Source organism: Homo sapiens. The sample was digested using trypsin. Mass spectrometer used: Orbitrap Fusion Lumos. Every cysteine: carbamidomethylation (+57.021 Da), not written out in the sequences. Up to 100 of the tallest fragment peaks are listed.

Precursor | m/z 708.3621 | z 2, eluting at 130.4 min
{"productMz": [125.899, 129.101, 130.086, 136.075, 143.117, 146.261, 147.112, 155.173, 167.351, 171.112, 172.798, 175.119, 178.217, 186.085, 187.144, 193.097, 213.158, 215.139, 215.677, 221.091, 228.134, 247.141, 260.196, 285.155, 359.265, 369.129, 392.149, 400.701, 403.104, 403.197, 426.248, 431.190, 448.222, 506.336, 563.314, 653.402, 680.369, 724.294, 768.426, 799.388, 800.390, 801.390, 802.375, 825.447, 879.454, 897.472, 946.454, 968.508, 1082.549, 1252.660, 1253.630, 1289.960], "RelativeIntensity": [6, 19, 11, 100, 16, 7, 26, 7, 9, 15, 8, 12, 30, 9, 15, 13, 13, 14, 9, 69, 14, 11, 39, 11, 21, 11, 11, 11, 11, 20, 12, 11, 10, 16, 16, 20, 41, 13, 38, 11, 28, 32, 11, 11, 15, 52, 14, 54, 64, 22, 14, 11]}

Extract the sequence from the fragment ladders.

With m/z 708.3621 and charge 2+, the precursor has a neutral mass of 1414.710 Da.

With water plus a proton (19.018) as the starting point, the y ladder from the C-terminus reads:
y1 147.112: +128.094 = K
y2 260.196: +113.084 = L/I
y3 359.265: +99.069 = V
y4 506.336: +147.071 = F
y5 653.402: +147.066 = F
y6 768.426: +115.024 = D
y7 897.472: +129.046 = E
y8 968.508: +71.036 = A
y9 1082.549: +114.041 = N
y11 1252.660: +170.111 = tentatively A + V, or G + L/I, order unknown
From the final y ion to the full peptide (MH+): 163.06 = Y

b series, reading in from the N-terminus, initial value a proton (1.007):
b2 221.091: +220.084 = tentatively G + Y, order unknown
b4 448.222: +227.131 = tentatively A + R, or L/I + N, or Q + V, order unknown

Given the precursor mass, the b ion at 221.091 and the y ion at 1252.660 break bonds that are 57.03 apart: G
Given the precursor mass, the b ion at 221.091 and the y ion at 1082.549 break bonds that are 113.08 apart: L/I

Match = YGLNAEDFFVLK, mass (calc.) = 1414.713 Da. The ladders do not distinguish L from I.

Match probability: 99%
Fragment annotation: 129.101 = y1-H2O; 130.086 = y1-NH3; 136.075 = immonium Y; 143.117 = GL-CO internal; 147.112 = y1; 171.112 = GL internal; 193.097 = a2; 213.158 = VL internal; 221.091 = b2; 228.134 = LN internal; 260.196 = y2; 285.155 = GLN internal; 359.265 = y3; 431.190 = b4-NH3; 448.222 = b4; 506.336 = y4; 653.402 = y5; 768.426 = y6; 879.454 = y7-H2O; 897.472 = y7; 968.508 = y8; 1082.549 = y9; 1252.660 = y11